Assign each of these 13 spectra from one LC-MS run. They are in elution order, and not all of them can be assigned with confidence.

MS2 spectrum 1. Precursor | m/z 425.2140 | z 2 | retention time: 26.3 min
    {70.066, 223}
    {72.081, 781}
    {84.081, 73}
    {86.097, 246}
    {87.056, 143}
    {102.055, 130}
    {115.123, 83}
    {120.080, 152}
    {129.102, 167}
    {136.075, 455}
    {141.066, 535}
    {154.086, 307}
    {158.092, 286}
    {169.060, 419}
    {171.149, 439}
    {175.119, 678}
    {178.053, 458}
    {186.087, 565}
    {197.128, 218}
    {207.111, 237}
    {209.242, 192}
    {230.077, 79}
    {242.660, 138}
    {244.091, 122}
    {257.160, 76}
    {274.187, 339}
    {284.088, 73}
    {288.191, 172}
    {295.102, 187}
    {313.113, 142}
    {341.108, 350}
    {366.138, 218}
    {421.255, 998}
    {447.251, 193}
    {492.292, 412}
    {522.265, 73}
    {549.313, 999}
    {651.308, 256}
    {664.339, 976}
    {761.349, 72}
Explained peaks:
175.119: y1
274.187: y2
421.255: y3
492.292: y4
549.313: y5
664.339: y6
186.087: b2
257.160: y2-NH3
761.349: y7-NH3
169.060: b2-NH3
284.088: b3-NH3
341.108: b4-NH3
158.092: a2
230.077: internal ND
244.091: internal DGA
72.081: imm. V
87.056: imm. N
120.080: imm. F
Ranked matches:
* ANDGAFVR	99%
Calculated mass: 848.4141 Da
Explained intensity: 59%
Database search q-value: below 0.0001
Precursor neutral mass: 848.413 Da

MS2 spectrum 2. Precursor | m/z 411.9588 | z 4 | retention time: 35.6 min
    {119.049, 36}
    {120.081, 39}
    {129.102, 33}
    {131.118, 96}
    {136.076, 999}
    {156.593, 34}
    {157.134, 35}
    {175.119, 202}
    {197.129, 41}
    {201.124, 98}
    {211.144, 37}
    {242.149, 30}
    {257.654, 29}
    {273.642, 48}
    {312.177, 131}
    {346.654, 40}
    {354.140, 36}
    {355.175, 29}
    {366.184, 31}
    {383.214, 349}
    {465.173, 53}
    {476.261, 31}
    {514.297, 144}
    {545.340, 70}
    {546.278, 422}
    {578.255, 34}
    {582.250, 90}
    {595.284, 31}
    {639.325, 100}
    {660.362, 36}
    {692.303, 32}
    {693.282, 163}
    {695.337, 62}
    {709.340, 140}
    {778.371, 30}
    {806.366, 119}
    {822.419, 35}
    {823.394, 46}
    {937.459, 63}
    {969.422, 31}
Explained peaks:
175.119: y1
312.177: y2
156.593: y2²⁺
383.214: y3
546.278: y4
273.642: y4²⁺
709.340: y5
355.175: y5²⁺
822.419: y6
937.459: y7
242.149: b2
595.284: b5
823.394: b7
366.184: y3-NH3
578.255: b5-NH3
806.366: b7-NH3
354.140: internal TDH
136.076: imm. Y
Ranked matches:
* LQTDHIDLYYAHR	99%
Calculated mass: 1643.8056 Da
Explained intensity: 68%
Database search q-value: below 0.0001
Precursor neutral mass: 1643.806 Da

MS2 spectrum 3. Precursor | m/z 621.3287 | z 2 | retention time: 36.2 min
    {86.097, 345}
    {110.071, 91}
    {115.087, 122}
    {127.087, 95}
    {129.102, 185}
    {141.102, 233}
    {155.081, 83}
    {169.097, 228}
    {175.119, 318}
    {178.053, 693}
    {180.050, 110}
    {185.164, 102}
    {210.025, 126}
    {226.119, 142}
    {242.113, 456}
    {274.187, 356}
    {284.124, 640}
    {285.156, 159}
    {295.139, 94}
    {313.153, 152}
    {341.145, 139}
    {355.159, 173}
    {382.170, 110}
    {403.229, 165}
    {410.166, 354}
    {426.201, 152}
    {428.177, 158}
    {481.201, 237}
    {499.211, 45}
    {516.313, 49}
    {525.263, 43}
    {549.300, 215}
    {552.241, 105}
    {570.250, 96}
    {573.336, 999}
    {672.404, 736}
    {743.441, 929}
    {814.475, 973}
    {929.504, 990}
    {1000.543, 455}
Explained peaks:
175.119: y1
274.187: y2
403.229: y3
516.313: y4
573.336: y5
672.404: y6
743.441: y7
814.475: y8
929.504: y9
1000.543: y10
549.300: y11²⁺
242.113: b3
313.153: b4
428.177: b5
499.211: b6
570.250: b7
295.139: b4-H2O
410.166: b5-H2O
481.201: b6-H2O
552.241: b7-H2O
285.156: a4
127.087: internal GP-CO
141.102: internal PA-CO
155.081: internal GP
169.097: internal PA
226.119: internal GPA
284.124: internal PAD
341.145: internal GPAD
355.159: internal PADA
426.201: internal PADAA
525.263: internal PADAAV
86.097: imm. L/I
Ranked matches:
* SGPADAAVGIEVR	99%
Calculated mass: 1240.6412 Da
Explained intensity: 87%
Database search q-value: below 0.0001
Precursor neutral mass: 1240.643 Da

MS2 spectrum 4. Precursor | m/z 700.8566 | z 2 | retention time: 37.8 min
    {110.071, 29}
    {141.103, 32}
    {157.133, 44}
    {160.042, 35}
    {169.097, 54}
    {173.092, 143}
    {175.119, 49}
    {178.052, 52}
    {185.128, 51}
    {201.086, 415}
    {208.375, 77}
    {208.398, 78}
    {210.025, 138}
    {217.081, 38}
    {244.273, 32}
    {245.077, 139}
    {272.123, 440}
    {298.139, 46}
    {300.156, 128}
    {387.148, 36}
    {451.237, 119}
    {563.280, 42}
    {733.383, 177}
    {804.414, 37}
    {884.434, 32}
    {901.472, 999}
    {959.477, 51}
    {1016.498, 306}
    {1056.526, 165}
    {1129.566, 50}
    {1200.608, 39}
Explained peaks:
175.119: y1
563.280: y5
733.383: y7
804.414: y8
901.472: y9
451.237: y9²⁺
1016.498: y10
1129.566: y11
1200.608: y12
201.086: b2
272.123: b3
884.434: y9-NH3
173.092: a2
141.103: internal PA-CO
157.133: internal AL-CO
169.097: internal PA
185.128: internal AL
300.156: internal ALD
Ranked matches:
* AEALDPAGLTSAER	99%
Calculated mass: 1399.6943 Da
Explained intensity: 77%
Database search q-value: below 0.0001
Precursor neutral mass: 1399.699 Da

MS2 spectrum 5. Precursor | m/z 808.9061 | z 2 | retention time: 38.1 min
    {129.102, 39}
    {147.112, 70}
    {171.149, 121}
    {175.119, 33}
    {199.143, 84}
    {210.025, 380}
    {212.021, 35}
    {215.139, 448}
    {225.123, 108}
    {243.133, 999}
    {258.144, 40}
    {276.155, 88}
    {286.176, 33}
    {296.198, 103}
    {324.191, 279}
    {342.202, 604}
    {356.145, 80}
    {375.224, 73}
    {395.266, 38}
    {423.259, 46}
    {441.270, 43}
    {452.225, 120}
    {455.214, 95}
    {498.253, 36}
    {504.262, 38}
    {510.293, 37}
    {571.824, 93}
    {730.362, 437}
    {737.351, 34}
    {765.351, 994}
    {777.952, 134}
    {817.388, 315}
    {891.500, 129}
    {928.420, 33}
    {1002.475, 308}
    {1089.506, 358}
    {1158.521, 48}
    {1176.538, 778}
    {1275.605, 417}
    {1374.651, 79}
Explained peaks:
147.112: y1
276.155: y2
375.224: y3
504.262: y4
730.362: y6
817.388: y7
1002.475: y9
1089.506: y10
1176.538: y11
1275.605: y12
243.133: b2
342.202: b3
441.270: b4
129.102: y1-H2O
258.144: y2-H2O
928.420: y8-NH3
1158.521: y11-H2O
225.123: b2-H2O
324.191: b3-H2O
423.259: b4-H2O
510.293: b5-H2O
215.139: a2
171.149: internal VV-CO
199.143: internal VV
286.176: internal VVS
356.145: internal PEE
455.214: internal PEEV
Ranked matches:
* ELVVSSGQSPEEVEK	99%
Calculated mass: 1615.7941 Da
Explained intensity: 73%
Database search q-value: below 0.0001
Precursor neutral mass: 1615.798 Da

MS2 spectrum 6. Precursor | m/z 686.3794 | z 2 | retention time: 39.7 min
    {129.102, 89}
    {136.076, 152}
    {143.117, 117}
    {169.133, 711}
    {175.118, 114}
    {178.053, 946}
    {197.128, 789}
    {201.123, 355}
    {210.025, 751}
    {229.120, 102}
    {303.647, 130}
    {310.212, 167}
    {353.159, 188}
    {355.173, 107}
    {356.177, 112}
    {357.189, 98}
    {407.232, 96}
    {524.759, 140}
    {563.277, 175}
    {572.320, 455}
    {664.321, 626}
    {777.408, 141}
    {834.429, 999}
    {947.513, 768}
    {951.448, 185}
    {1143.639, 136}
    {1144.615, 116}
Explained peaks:
563.277: y7
664.321: y8
777.408: y9
834.429: y10
947.513: y11
1143.639: y13
572.320: y13²⁺
229.120: b2
129.102: y1-H2O
407.232: b4-H2O
201.123: a2
169.133: internal VP-CO
197.128: internal VP
310.212: internal PVL
Ranked matches:
* EVPVLGITGTGGSGK	90%
Calculated mass: 1370.7405 Da
Explained intensity: 64%
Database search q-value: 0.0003
Precursor neutral mass: 1370.744 Da

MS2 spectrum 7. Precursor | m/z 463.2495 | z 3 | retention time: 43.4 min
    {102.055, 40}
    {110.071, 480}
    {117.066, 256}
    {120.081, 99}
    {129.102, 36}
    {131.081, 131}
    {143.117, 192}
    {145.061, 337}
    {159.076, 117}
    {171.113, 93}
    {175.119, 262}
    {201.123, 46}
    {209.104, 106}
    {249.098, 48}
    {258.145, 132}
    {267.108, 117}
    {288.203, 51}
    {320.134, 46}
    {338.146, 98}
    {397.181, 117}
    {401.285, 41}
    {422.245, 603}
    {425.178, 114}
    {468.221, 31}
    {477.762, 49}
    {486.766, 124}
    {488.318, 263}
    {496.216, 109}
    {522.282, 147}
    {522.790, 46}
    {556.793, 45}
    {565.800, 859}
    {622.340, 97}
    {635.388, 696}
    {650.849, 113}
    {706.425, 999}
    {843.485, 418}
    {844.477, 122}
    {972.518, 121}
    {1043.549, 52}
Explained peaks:
175.119: y1
288.203: y2
401.285: y3
488.318: y4
635.388: y5
706.425: y6
843.485: y7
422.245: y7²⁺
972.518: y8
486.766: y8²⁺
1043.549: y9
522.282: y9²⁺
565.800: y10²⁺
622.340: y11²⁺
650.849: y12²⁺
145.061: b2
258.145: b3
477.762: y8-H2O²⁺
556.793: y10-H2O²⁺
117.066: a2
131.081: internal SA-CO
143.117: internal GL-CO
159.076: internal SA
171.113: internal GL
201.123: internal LS
209.104: internal HA
249.098: internal EH-H2O
267.108: internal EH
320.134: internal AEH-H2O
338.146: internal AEH
425.178: internal SAEH
102.055: imm. E
110.071: imm. H
120.081: imm. F
Ranked matches:
* SGLSAEHAFSLLR	99%
Calculated mass: 1386.7256 Da
Explained intensity: 94%
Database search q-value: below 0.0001
Precursor neutral mass: 1386.727 Da

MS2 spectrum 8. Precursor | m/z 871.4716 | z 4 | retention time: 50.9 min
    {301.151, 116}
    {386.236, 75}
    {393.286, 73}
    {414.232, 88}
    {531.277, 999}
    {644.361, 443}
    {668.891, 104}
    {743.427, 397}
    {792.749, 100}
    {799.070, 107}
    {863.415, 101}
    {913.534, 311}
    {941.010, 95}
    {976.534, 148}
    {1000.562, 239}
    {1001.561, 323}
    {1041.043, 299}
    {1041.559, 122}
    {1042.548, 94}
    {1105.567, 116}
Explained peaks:
531.277: y5
644.361: y6
743.427: y7
913.534: y9
1000.562: y10
301.151: b3
414.232: b4
668.891: b12²⁺
941.010: b17²⁺
976.534: b18²⁺
1041.043: b19²⁺
1105.567: b20²⁺
386.236: a4
Ranked matches:
* SVNIKPLEDKIVVQTSEAEETTASGLVIPDTAK	90%
Calculated mass: 3481.8403 Da
Explained intensity: 79%
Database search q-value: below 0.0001
Precursor neutral mass: 3481.857 Da

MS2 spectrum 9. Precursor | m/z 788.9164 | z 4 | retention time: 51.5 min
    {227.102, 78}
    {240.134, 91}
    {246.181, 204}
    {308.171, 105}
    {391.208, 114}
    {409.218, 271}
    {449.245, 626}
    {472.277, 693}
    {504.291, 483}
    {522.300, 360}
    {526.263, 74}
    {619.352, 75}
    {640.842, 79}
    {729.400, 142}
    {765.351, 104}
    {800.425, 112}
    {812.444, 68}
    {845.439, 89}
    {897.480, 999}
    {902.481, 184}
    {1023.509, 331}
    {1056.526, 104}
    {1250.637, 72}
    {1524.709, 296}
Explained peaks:
246.181: y2
472.277: y4
729.400: y6
800.425: y7
897.480: y8
449.245: y8²⁺
845.439: y23³⁺
308.171: b3
409.218: b4
522.300: b5
619.352: b6
1023.509: b19²⁺
391.208: b4-H2O
504.291: b5-H2O
526.263: b10-H2O²⁺
227.102: internal EP
240.134: internal PAA
Ranked matches:
* VAHTIPYDTALVIEHQAGEPLPAAWPEVK	90%
Calculated mass: 3151.6342 Da
Explained intensity: 84%
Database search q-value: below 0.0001
Precursor neutral mass: 3151.636 Da

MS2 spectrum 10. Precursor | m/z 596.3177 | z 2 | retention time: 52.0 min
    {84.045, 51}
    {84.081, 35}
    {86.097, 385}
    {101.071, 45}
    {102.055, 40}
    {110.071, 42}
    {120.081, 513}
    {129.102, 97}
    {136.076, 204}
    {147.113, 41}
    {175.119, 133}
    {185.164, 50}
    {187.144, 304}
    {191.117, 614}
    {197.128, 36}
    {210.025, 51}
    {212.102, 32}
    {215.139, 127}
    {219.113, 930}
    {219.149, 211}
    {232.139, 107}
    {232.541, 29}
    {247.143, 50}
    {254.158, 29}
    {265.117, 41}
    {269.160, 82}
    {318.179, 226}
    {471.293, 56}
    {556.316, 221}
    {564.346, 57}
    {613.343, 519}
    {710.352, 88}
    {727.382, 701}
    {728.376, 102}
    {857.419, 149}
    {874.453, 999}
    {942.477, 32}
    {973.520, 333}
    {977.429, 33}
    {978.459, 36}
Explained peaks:
175.119: y1
232.139: y2
556.316: y5
613.343: y6
727.382: y7
874.453: y8
973.520: y9
219.113: b2
318.179: b3
710.352: y7-NH3
857.419: y8-NH3
942.477: b9-H2O
191.117: a2
212.102: internal PN
219.149: internal FV-CO
247.143: internal FV
86.097: imm. L/I
120.081: imm. F
Ranked matches:
* AFVFNGPNLGR	99%
Calculated mass: 1190.6196 Da
Explained intensity: 80%
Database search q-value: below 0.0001
Precursor neutral mass: 1190.621 Da

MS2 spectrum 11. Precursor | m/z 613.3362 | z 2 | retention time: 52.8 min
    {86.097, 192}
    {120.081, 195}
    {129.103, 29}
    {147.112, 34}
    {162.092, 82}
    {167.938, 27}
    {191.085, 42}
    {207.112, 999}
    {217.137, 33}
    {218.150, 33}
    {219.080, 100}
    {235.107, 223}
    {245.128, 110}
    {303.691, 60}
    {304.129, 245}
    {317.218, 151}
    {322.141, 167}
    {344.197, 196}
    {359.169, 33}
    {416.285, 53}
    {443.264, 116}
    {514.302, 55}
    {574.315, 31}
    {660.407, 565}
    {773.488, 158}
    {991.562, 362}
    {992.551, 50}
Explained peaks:
147.112: y1
218.150: y2
317.218: y3
416.285: y4
660.407: y6
773.488: y7
991.562: y9
235.107: b2
322.141: b3
129.103: y1-H2O
304.129: b3-H2O
207.112: a2
191.085: internal SM-CO
219.080: internal SM
245.128: internal PF
344.197: internal PFV
443.264: internal PFVV
514.302: internal PFVVA
86.097: imm. L/I
120.081: imm. F
Ranked matches:
* SFSMLPFVVAK	99%
Calculated mass: 1224.6577 Da
Explained intensity: 93%
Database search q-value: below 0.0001
Precursor neutral mass: 1224.658 Da

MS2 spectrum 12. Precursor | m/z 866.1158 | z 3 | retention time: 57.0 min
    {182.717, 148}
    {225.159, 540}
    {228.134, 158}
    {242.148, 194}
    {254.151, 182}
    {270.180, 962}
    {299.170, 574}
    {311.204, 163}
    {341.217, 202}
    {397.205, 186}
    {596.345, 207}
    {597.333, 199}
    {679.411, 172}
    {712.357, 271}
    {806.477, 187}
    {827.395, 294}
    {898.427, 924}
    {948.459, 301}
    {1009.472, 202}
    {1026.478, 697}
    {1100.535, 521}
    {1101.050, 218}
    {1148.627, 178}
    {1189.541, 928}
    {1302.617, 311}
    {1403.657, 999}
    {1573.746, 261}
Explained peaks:
597.333: y5
299.170: y5²⁺
712.357: y6
898.427: y8
1026.478: y9
1189.541: y10
1302.617: y11
270.180: b3
341.217: b4
679.411: b8
228.134: internal VAG
242.148: internal AVA
397.205: internal PLAD
Ranked matches:
* VAVAGPLADGTAGITLYQADDEAHLK	90%
Calculated mass: 2595.3180 Da
Explained intensity: 57%
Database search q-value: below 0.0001
Precursor neutral mass: 2595.326 Da

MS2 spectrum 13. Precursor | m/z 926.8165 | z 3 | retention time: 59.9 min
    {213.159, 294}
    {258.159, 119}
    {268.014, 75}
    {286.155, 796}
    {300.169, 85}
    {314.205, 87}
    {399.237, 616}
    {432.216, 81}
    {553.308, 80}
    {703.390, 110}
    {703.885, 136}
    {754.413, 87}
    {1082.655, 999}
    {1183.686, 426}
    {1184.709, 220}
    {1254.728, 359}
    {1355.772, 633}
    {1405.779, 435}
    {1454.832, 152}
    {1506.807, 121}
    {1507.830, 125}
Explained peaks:
432.216: y4
1405.779: y13
703.390: y13²⁺
1506.807: y14
213.159: b2
314.205: b3
Ranked matches:
* LVTAASADEDLWTPALDLLTHLGEAR	60%
Precursor neutral mass: 2777.428 Da

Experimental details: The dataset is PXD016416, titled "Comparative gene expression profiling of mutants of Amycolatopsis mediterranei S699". The sample was sourced from Amycolatopsis mediterranei S699. Sample conditions: material: cells. Proteins were digested with trypsin. MS/MS acquired on Q Exactive.